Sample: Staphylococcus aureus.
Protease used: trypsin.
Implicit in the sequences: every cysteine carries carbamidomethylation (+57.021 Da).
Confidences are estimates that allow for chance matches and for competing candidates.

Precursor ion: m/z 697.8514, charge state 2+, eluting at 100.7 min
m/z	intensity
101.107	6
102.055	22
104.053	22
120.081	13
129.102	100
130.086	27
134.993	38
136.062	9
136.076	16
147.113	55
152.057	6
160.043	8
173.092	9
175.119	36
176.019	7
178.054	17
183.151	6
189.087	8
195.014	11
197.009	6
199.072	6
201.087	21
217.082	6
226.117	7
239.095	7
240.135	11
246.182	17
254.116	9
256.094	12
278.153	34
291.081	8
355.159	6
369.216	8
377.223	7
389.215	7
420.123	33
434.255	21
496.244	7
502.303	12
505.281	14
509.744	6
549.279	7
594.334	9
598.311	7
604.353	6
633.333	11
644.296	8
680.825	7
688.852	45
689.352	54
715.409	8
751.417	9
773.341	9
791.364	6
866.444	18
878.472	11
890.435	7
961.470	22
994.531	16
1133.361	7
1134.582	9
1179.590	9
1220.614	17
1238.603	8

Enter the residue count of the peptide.
12 residues long.

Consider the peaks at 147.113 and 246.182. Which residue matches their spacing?
Peak-to-peak difference 99.069; matches valine (V), residue mass 99.068.

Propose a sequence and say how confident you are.
EAAEKDFVQMVK
Certainty: 99%

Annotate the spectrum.
- 101.107: imm(K)
- 102.055: a1
- 104.053: imm(M)
- 120.081: imm(F)
- 129.102: y1-H2O
- 130.086: y1-NH3
- 147.113: y1
- 173.092: a2
- 201.087: b2
- 246.182: y2
- 254.116: b3-H2O
- 377.223: y3
- 505.281: y4
- 509.744: b9²⁺
- 604.353: y5
- 633.333: y11²⁺
- 644.296: b6
- 688.852: prec-H2O²⁺
- 689.352: prec-NH3²⁺
- 751.417: y6
- 773.341: b7-H2O
- 791.364: b7
- 866.444: y7
- 890.435: b8
- 994.531: y8

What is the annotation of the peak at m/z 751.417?
The m/z 751.417 peak is y6, meaning the last 6 residues (FVQMVK), charge 1+.

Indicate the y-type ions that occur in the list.
y1, y2, y3, y4, y5, y6, y7, y8 and y11.

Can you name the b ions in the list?
b2, b6, b7, b8 and b9.